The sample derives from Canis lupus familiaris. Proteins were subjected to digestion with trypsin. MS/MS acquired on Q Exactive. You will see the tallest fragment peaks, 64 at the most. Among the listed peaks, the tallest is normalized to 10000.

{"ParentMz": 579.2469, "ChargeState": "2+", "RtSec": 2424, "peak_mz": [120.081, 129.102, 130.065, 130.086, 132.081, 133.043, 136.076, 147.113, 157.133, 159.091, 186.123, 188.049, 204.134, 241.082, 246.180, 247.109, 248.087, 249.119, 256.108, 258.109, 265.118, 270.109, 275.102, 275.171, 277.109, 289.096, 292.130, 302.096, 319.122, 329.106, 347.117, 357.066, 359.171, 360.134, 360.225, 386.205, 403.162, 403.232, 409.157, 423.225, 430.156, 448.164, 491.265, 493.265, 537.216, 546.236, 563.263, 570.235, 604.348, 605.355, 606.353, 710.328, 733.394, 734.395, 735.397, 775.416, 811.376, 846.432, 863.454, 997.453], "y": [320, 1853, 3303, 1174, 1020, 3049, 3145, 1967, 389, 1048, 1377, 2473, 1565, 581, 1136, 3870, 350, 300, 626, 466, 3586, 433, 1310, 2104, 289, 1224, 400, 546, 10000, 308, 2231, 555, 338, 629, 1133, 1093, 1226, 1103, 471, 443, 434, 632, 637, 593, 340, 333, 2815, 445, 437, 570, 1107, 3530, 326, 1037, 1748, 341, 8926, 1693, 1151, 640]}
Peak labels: 147.113 y1 +K | 204.134 y2 +G | 275.171 y3 +A | 403.232 y4 +Q | 563.263 y5 +C[+57.0215] | 710.328 y6 +F | 811.376 y7 +T | 997.453 y8 +W | 347.117 b2 +C[+57.0215]W | 448.164 b3 +T | 129.102 y1-H2O | 130.086 y1-NH3 | 186.123 y2-H2O | 386.205 y4-NH3 | 546.236 y5-NH3 | 329.106 b2-H2O | 430.156 b3-H2O | 133.043 a1 | 319.122 a2 | 570.235 precursor-H2O^2+ | 289.096 int. C[+57.0215]Q | 360.134 int. C[+57.0215]QA | 409.157 int. TFC[+57.0215] | 537.216 int. TFC[+57.0215]Q | 120.081 F immonium | 159.091 W immonium
ID: C[+57.0215]WTFC[+57.0215]QAGK (confidence 0.99)
Molecular formula: C50H72N14O14S2; Calculated mass: 1156.4794 Da; Intensity explained: 57%; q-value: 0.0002; From protein: Endothelin-1 (EDN1, P13206); Order not fixed by the main ion series: none